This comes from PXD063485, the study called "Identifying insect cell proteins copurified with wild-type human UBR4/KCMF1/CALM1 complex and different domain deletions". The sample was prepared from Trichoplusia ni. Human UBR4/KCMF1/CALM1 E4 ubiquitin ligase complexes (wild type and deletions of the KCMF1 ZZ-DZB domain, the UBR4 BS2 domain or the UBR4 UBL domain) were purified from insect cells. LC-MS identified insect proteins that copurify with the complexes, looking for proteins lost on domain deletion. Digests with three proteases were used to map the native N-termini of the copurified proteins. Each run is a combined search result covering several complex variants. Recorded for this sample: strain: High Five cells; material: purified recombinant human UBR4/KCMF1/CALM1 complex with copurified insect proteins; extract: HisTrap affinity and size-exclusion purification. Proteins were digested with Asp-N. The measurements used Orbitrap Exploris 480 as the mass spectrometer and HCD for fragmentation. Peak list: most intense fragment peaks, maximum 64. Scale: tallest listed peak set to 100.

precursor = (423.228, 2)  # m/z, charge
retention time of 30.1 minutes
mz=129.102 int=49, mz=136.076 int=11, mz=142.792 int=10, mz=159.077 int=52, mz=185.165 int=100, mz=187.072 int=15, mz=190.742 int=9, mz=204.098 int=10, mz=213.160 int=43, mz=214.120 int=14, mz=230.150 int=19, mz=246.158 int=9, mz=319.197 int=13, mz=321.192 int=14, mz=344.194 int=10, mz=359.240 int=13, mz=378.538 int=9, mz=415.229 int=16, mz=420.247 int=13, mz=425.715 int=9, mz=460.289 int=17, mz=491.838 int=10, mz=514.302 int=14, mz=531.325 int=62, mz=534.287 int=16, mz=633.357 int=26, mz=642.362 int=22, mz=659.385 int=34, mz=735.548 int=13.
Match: DAQATLRA
Est. probability: 0.99
Not ruled out: none found
Mods: none
Share of listed intensity explained: 39%
Source protein: Uncharacterized protein LOC113501747 (LOC113501747, A0A7E5WDM5)
Species: Trichoplusia ni
Order not fixed by the main ion series: D1-A2, R7-A8
Peak assignments: 159.077 [a2], 187.072 [b2], 246.158 [y2], 321.192 [y6-H2O 2+], 359.240 [y3], 460.289 [y4], 514.302 [y5-NH3], 531.325 [y5], 642.362 [y6-NH3], 659.385 [y6]